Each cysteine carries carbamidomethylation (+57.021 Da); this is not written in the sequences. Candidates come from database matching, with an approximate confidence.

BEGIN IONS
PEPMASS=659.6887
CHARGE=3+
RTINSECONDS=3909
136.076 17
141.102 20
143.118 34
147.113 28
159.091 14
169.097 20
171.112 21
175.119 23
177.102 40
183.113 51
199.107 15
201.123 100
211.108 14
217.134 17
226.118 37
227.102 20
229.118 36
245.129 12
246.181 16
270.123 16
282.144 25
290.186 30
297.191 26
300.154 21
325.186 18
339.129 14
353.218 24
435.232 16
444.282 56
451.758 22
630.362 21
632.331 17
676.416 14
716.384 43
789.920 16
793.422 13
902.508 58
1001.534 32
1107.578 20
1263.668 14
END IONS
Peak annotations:
y1	147.113
y2	246.181
y4	444.282
y5	630.362
y6	793.422
y9	1107.578
y11	1263.668
y11^2	632.331
y13^2	716.384
y14^2	789.920
b2	229.118
b3	300.154
b2-H2O	211.108
b3-H2O	282.144
a2	201.123
PA-CO internal	141.102
VA-CO internal	143.118
PA internal	169.097
VA internal	171.112
PT internal	199.107
FP-CO internal	217.134
PAG internal	226.118
FP internal	245.129
PAGV internal	325.186
immonium Y	136.076
immonium W	159.091
Rank 1: EVAVFPAGVADKYWPTVK, probability 99%
PTMs: none
Monoisotopic mass: 1976.0407 Da
Bonds covered: 11 of 17
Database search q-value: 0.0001
Precursor neutral mass: 1976.044 Da

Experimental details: The sample was taken from Escherichia coli. Digestion was done with trypsin. Mass spectrometer Q Exactive, fragmentation HCD.